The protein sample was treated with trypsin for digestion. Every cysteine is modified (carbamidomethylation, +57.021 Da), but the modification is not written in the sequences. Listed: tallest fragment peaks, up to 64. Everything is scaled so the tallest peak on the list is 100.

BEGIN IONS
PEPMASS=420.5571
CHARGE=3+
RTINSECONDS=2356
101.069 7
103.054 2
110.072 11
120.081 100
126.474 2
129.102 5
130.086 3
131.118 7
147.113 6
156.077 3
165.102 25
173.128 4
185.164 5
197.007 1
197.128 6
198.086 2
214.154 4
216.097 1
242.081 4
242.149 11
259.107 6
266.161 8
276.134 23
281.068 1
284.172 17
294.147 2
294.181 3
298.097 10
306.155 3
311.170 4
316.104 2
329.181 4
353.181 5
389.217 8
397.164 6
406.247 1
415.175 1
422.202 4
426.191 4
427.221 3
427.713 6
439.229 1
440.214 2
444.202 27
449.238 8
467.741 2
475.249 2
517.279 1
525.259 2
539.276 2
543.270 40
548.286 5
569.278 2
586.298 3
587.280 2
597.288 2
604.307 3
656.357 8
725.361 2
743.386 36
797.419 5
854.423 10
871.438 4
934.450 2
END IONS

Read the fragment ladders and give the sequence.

Precursor m/z 420.5571, charge 3+, neutral mass 1258.649 Da.

y ions read from the C-terminal end; the starting point is water plus a proton (19.018):
y1 147.113: +128.095 = K
y2 284.172: +137.059 = H
y3 444.202: +160.030 = C(+57.02)
y4 543.270: +99.068 = V
y5 656.357: +113.087 = L/I
y6 743.386: +87.029 = S
y7 871.438: +128.052 = Q
Beyond the last y ion, up to the whole peptide (MH+): 388.22 = an open gap

The b ladder begins at 1.007 (a proton) and is read from the N-terminus:
b2 276.134: +275.127 = perhaps F + Q, or K + M(+15.99) (order unknown)
b3 389.217: +113.083 = L/I
b4 517.279: +128.062 = Q
b5 604.307: +87.028 = S

Together the steps give [275.127 Da]LQSLVCHK, with each open stretch written as its mass. L stands for leucine or isoleucine, which have the same mass.

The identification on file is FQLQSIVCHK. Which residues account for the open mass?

275.127 = FQ (calculated 275.127)
Peptide mass: 1258.649 Da (calculated).

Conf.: 0.99
Identified fragments:
imm H: 110.072
imm F: 120.081
y(1)-18: 129.102
y(1)-17: 130.086
y(1): 147.113
int QS-18: 198.086
int QL-28: 214.154
int QS: 216.097
int QL: 242.149
b(2)-17: 259.107
y(2)-18: 266.161
b(2): 276.134
y(2): 284.172
int CH: 298.097
int LQS-18: 311.170
int LQS: 329.181
b(3): 389.217
int VCH: 397.164
y(3)-18: 426.191
y(7)-18^2: 427.221
y(7)-17^2: 427.713
y(3): 444.202
b(4): 517.279
y(4)-18: 525.259
y(4): 543.270
y(9)-17^2: 548.286
b(5)-18: 586.298
b(5)-17: 587.280
b(5): 604.307
y(5): 656.357
y(6): 743.386
y(7)-17: 854.423
y(7): 871.438